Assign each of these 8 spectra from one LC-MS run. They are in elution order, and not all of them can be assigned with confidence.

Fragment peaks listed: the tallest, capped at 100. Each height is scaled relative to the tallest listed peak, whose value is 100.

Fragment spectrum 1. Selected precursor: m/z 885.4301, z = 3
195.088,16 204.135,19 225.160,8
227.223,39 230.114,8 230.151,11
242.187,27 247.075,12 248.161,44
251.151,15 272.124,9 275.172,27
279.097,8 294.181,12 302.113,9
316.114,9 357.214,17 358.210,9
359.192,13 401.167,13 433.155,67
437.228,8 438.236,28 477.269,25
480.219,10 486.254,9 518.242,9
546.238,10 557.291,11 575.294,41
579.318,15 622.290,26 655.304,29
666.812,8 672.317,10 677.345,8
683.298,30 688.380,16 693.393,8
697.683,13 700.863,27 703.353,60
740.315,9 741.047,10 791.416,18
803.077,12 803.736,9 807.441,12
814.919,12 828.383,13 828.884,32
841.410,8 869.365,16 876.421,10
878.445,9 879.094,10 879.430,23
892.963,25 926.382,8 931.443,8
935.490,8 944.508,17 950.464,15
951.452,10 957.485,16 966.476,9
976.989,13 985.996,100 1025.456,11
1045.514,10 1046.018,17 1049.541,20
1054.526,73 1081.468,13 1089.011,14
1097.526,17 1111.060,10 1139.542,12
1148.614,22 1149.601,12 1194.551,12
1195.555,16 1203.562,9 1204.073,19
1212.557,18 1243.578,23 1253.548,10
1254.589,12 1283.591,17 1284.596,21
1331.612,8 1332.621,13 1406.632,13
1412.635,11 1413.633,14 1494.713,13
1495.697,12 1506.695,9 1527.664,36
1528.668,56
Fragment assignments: 248.16 [y2 +TK] | 477.27 [y4 +TQ] | 677.35 [y6 +AE] | 944.51 [y9 +PVA] | 579.32 [y11^2+ +GR] | 700.86 [y13^2+ +NE] | 814.92 [y15^2+ +LD] | 892.96 [y17^2+ +GV] | 957.49 [y18^2+ +E] | 986.00 [y19^2+ +G] | 1054.53 [y20^2+ +H] | 1111.06 [y21^2+ +L] | 741.05 [y21^3+] | 803.08 [y22^3+ +W] | 841.41 [y23^3+ +D] | 247.08 [b2 +MD] | 433.16 [b3 +W] | 546.24 [b4 +L] | 683.30 [b5 +H] | 740.32 [b6 +G] | 869.37 [b7 +E] | 926.38 [b8 +G] | 1025.46 [b9 +V] | 1089.01 [b20^2+] | 1139.54 [b21^2+ +T] | 1203.56 [b22^2+ +Q] | 230.15 [y2-H2O] | 358.21 [y3-H2O] | 359.19 [y3-NH3] | 976.99 [y19-H2O^2+] | 1045.51 [y20-H2O^2+] | 1046.02 [y20-NH3^2+] | 1194.55 [b22-H2O^2+] | 518.24 [a4] | 655.30 [a5] | 879.09 [parent-H2O^3+] | 272.12 [AAE internal] | 437.23 [WLH internal] | 879.43 [parent-H2O^3+ isotope] | 1204.07 [b22^2+ isotope]
Match: MDWLHGEGVLDNEGRPVAAETQTK via the M+1 peak
Confidence: firm
Mods: none
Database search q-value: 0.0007
Protein's organism: Danio rerio
Stretches of unproven order: L10-D11, N12-E13, G14-R15, P16-A18, A19-E20, T23-K24

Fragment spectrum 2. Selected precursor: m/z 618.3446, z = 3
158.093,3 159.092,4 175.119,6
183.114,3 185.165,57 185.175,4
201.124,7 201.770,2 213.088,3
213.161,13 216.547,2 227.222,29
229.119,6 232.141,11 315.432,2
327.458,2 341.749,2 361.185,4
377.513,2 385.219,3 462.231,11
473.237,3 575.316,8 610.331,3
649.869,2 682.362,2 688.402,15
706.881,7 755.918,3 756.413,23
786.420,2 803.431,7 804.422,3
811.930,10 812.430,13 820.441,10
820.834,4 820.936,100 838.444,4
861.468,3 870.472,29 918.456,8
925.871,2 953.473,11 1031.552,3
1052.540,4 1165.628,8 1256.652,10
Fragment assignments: 175.12 [y1 +R] | 232.14 [y2 +G] | 361.19 [y3 +E] | 462.23 [y4 +T] | 575.32 [y5 +L] | 688.40 [y6 +L] | 803.43 [y7 +D] | 918.46 [y8 +N[Deamidated]] | 1256.65 [y11 +PQI] | 706.88 [y12^2+ +R] | 756.41 [y13^2+ +V] | 820.94 [y14^2+ +E] | 870.47 [y15^2+ +V] | 213.16 [b2 +LV] | 1165.63 [b10] | 158.09 [y1-NH3] | 811.93 [y14-H2O^2+] | 812.43 [y14-NH3^2+] | 861.47 [y15-H2O^2+] | 185.17 [a2] | 201.12 [VE-CO internal] | 229.12 [VE internal] | 385.22 [EVR internal]
Match: LVEVRPQIN[Deamidated]DLLTEGR
Confidence: firm
Mods: deamidation on N9
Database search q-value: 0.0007
Protein's organism: Danio rerio
Stretches of unproven order: P6-I8

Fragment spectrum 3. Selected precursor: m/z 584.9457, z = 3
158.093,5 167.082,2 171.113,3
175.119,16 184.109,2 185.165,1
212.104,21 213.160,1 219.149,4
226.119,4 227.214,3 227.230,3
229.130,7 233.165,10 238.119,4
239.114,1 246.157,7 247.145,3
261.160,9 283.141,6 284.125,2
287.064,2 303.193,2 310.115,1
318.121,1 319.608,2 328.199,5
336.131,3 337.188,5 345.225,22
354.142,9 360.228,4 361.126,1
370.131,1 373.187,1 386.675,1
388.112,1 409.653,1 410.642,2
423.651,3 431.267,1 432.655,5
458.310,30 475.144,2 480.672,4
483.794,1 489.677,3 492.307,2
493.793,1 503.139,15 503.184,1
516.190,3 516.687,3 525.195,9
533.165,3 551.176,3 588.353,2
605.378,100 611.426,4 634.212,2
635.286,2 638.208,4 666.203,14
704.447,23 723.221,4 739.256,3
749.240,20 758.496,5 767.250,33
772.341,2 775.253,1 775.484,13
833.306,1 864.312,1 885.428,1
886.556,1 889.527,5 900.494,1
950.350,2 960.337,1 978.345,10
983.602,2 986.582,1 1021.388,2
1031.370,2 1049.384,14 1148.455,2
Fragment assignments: 175.12 [y1 +R] | 246.16 [y2 +A] | 345.23 [y3 +V] | 458.31 [y4 +I] | 605.38 [y5 +F] | 303.19 [y5^2+] | 704.45 [y6 +V] | 775.48 [y7 +A] | 889.53 [y8 +N] | 986.58 [y9 +P] | 493.79 [y9^2+] | 354.14 [b3 +N[+0.9840]TH] | 503.14 [b4 +C[+45.9877]] | 666.20 [b5 +Y] | 767.25 [b6 +T] | 432.66 [b7^2+ +P] | 978.35 [b8 +N] | 489.68 [b8^2+] | 1049.38 [b9 +A] | 525.20 [b9^2+] | 1148.46 [b10 +V] | 158.09 [y1-NH3] | 229.13 [y2-NH3] | 328.20 [y3-NH3] | 588.35 [y5-NH3] | 336.13 [b3-H2O] | 749.24 [b6-H2O] | 423.65 [b7-H2O^2+] | 960.34 [b8-H2O] | 480.67 [b8-H2O^2+] | 1031.37 [b9-H2O] | 516.19 [b9-H2O^2+] | 516.69 [b9-NH3^2+] | 475.14 [a4] | 638.21 [a5] | 739.26 [a6] | 950.35 [a8] | 1021.39 [a9] | 171.11 [AV internal] | 184.11 [PN-CO internal] | 185.17 [IV-CO internal] | 212.10 [PN internal] | 213.16 [IV internal] | 219.15 [VF-CO internal] | 233.17 [FI-CO internal] | 239.11 [TH internal] | 247.15 [VF internal] | 261.16 [FI internal] | 283.14 [PNA internal] | 287.06 [HC[+45.9877] internal] | 360.23 [VFI internal] | 388.11 [THC[+45.9877] internal] | 431.27 [AVFI internal] | 551.18 [THC[+45.9877]Y internal]
Match: N[+0.9840]THC[+45.9877]YTPNAVFIVAR
Confidence: good

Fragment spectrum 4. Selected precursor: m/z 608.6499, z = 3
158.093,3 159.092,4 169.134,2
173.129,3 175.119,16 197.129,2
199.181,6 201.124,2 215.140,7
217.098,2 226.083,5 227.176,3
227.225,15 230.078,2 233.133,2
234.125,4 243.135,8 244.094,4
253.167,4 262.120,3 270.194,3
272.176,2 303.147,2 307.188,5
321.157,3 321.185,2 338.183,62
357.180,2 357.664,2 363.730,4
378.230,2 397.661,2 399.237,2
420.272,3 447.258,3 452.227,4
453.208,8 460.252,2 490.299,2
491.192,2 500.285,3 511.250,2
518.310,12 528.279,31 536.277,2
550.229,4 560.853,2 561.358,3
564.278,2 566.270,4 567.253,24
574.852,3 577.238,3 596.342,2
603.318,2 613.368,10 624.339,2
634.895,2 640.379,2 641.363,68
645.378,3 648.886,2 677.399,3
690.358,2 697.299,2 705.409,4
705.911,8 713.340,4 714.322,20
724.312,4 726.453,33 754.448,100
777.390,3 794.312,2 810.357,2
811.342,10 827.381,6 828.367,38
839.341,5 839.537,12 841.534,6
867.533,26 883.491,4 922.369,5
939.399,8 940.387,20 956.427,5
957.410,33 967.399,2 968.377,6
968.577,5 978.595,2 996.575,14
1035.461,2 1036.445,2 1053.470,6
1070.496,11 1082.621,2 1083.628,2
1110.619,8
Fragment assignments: 175.12 [y1 +R] | 338.18 [y2 +Y] | 453.21 [y3 +N[Deamidated]] | 567.25 [y4 +N] | 714.32 [y5 +F] | 357.66 [y5^2+] | 828.37 [y6 +N] | 957.41 [y7 +E] | 1070.50 [y8 +L] | 270.19 [b2 +LR] | 399.24 [b3 +E] | 528.28 [b4 +E] | 641.36 [b5 +L] | 321.19 [b5^2+] | 754.45 [b6 +L] | 867.53 [b7 +L] | 996.58 [b8 +E] | 1110.62 [b9 +N] | 158.09 [y1-NH3] | 321.16 [y2-NH3] | 550.23 [y4-NH3] | 697.30 [y5-NH3] | 811.34 [y6-NH3] | 939.40 [y7-H2O] | 940.39 [y7-NH3] | 1053.47 [y8-NH3] | 253.17 [b2-NH3] | 511.25 [b4-NH3] | 624.34 [b5-NH3] | 500.29 [a4] | 613.37 [a5] | 726.45 [a6] | 839.54 [a7] | 968.58 [a8] | 1082.62 [a9] | 199.18 [LL-CO internal] | 215.14 [EL-CO internal] | 226.08 [EN-H2O internal] | 227.18 [LL internal] | 230.08 [NN[Deamidated] internal] | 234.13 [NF-CO internal] | 243.14 [EL internal] | 244.09 [EN internal] | 262.12 [NF internal] | 357.18 [LEN internal] | 491.19 [NFNN[Deamidated] internal] | 1083.63 [a9 isotope]
Match: LREELLLENFNN[Deamidated]YR
Confidence: firm
Mods: deamidation on N12
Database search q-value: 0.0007
Protein's organism: Danio rerio
Stretches of unproven order: L1-R2

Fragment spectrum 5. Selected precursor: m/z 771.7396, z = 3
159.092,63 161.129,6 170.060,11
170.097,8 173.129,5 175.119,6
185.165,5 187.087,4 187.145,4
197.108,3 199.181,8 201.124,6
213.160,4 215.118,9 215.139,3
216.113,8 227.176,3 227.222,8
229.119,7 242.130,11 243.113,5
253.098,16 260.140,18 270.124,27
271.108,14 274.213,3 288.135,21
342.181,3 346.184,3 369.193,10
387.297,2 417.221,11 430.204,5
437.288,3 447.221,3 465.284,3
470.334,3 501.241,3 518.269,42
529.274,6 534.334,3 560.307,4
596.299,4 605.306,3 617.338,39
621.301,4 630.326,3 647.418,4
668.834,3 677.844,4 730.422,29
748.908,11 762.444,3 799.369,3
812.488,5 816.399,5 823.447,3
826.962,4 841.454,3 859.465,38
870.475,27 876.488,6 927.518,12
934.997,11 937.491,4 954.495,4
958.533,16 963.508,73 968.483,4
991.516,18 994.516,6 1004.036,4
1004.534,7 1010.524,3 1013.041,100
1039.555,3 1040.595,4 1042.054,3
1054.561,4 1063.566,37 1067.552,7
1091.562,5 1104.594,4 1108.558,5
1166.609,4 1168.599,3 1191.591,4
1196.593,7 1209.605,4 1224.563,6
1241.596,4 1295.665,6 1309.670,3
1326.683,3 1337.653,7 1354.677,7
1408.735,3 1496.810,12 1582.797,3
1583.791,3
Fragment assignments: 175.12 [y1 +R] | 346.18 [y3 +NG] | 417.22 [y4 +A] | 518.27 [y5 +T] | 617.34 [y6 +V] | 730.42 [y7 +L] | 859.47 [y8 +E] | 958.53 [y9 +V] | 1496.81 [y15] | 748.91 [y15^2+] | 826.96 [y16^2+ +R] | 870.48 [y17^2+ +S] | 935.00 [y18^2+ +E] | 963.51 [y19^2+ +G] | 1013.04 [y20^2+ +V] | 1063.57 [y21^2+ +T] | 288.14 [b2 +WT] | 816.40 [b7] | 1241.60 [b12] | 621.30 [b12^2+] | 1354.68 [b13 +L] | 677.84 [b13^2+] | 1582.80 [b15 +VE] | 501.24 [y5-NH3] | 841.45 [y8-H2O] | 954.50 [y19-H2O^2+] | 1004.04 [y20-H2O^2+] | 1004.53 [y20-NH3^2+] | 1054.56 [y21-H2O^2+] | 270.12 [b2-H2O] | 369.19 [b3-H2O] | 799.37 [b7-NH3] | 1224.56 [b12-NH3] | 1337.65 [b13-NH3] | 668.83 [b13-H2O^2+] | 260.14 [a2] | 1326.68 [a13] | 173.13 [TV-CO internal] | 185.17 [LV-CO internal] | 201.12 [TV internal] | 213.16 [LV internal] | 229.12 [VE internal] | 430.20 [GESR internal] | 159.09 [immonium W] | 1583.79 [b15 isotope]
Match: WTVGESRPPSGSLVELVTANGR via the M+1 peak
Confidence: firm
Mods: none
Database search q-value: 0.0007
Protein's organism: Danio rerio
Stretches of unproven order: P8-S12, N20-G21

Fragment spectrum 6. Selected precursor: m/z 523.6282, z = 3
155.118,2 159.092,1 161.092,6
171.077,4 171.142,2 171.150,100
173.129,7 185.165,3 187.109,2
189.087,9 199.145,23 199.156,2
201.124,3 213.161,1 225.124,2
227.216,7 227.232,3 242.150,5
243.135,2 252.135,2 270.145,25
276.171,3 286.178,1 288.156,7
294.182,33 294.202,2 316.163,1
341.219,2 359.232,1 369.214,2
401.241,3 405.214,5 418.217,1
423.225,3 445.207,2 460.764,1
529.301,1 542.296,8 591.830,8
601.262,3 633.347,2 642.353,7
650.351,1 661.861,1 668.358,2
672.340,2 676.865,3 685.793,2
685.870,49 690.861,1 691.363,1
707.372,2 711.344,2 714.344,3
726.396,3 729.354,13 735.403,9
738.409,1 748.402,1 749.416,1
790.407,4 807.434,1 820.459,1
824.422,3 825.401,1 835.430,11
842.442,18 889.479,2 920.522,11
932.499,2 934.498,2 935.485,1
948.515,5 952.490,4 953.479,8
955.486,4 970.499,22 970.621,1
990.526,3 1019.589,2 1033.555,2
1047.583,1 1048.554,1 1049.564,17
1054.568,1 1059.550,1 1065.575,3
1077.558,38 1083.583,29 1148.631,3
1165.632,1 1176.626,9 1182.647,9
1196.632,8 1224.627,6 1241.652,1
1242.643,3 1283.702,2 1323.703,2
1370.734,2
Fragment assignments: none
Match: no reliable match

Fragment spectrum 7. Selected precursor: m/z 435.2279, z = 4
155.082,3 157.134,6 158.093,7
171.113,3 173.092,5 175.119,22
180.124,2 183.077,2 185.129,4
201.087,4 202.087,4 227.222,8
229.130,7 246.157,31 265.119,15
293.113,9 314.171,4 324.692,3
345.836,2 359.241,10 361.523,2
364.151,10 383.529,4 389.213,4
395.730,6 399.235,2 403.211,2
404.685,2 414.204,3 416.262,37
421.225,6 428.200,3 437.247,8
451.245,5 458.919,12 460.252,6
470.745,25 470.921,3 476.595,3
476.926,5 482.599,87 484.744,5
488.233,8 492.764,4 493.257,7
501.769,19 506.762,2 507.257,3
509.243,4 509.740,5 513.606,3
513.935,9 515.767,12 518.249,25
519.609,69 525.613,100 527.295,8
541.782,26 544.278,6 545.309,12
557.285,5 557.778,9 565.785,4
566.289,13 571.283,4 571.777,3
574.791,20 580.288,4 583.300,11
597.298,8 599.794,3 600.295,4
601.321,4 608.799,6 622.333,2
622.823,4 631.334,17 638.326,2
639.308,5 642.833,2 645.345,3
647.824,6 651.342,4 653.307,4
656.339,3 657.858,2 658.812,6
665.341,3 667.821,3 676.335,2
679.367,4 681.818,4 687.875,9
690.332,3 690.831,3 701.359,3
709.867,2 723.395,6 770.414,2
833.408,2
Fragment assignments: 175.12 [y1 +R] | 246.16 [y2 +A] | 359.24 [y3 +L] | 180.12 [y3^2+] | 416.26 [y4 +G] | 404.69 [y7^2+ +PQE[Cation:Ca]] | 518.25 [y10^2+ +GGL] | 574.79 [y11^2+ +L] | 631.33 [y12^2+ +L] | 687.88 [y13^2+ +L] | 723.40 [y14^2+ +A] | 293.11 [b2 +YE] | 364.15 [b3 +A] | 158.09 [y1-NH3] | 229.13 [y2-NH3] | 399.24 [y4-NH3] | 509.24 [y10-H2O^2+] | 509.74 [y10-NH3^2+] | 565.79 [y11-H2O^2+] | 622.33 [y12-H2O^2+] | 622.82 [y12-NH3^2+] | 679.37 [y13-NH3^2+] | 265.12 [a2] | 314.17 [EAL internal]
Match: YEALLLGGLPQEGLAR plus a calcium ion in place of two protons (+37.947 Da), site not determined
Confidence: good

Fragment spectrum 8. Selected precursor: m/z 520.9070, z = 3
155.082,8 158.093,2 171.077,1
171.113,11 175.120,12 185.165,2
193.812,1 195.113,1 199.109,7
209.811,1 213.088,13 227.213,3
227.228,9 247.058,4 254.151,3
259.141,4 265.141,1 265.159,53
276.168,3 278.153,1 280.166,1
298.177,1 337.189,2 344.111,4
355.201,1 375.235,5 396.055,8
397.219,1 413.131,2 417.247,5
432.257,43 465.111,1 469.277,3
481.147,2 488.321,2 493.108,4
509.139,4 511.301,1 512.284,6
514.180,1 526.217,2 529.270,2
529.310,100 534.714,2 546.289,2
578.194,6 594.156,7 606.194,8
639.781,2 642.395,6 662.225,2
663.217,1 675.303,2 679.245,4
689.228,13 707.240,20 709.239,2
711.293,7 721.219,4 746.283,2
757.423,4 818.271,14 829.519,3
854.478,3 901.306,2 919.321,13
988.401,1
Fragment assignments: 175.12 [y1 +R] | 276.17 [y2 +T] | 375.24 [y3 +V] | 432.26 [y4 +G] | 529.31 [y5 +P] | 265.16 [y5^2+] | 642.40 [y6 +I] | 757.42 [y7 +D] | 854.48 [y8 +P] | 199.11 [b2 +TP] | 594.16 [b5 +PC[+45.9877]C[+45.9877]] | 707.24 [b6 +L] | 919.32 [b8 +PD] | 158.09 [y1-NH3] | 259.14 [y2-NH3] | 511.30 [y5-H2O] | 512.28 [y5-NH3] | 278.15 [b3-H2O] | 689.23 [b6-H2O] | 901.31 [b8-H2O] | 171.11 [a2] | 679.25 [a6] | 155.08 [PG internal] | 195.11 [PP internal] | 213.09 [PD internal] | 247.06 [PC[+45.9877] internal] | 254.15 [PGV internal] | 344.11 [PPC[+45.9877] internal] | 355.20 [PGVT internal] | 396.06 [PC[+45.9877]C[+45.9877] internal] | 493.11 [PPC[+45.9877]C[+45.9877] internal] | 509.14 [PC[+45.9877]C[+45.9877]L internal] | 606.19 [PPC[+45.9877]C[+45.9877]L internal] | 721.22 [PC[+45.9877]C[+45.9877]LPD internal]
Match: TPPC[+45.9877]C[+45.9877]LPDIPGVTR
Confidence: good
Protein's organism: Danio rerio

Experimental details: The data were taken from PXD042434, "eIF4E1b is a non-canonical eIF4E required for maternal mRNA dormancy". Source organism: Danio rerio. The study asks how the germline-specific cap-binding protein eIF4E1b stores and represses maternal mRNAs in zebrafish. Interaction partners were identified by anti-GFP immunoprecipitation with mass spectrometry from oocytes and embryos expressing GFP-tagged eIF4E1b or eIF4E1c, with wild-type lysates as bead controls. TMT proteomics of embryo stages and proteomics of mutant gonads were also performed. Cleavage enzyme: trypsin. The technique used to fragment the peptides was HCD.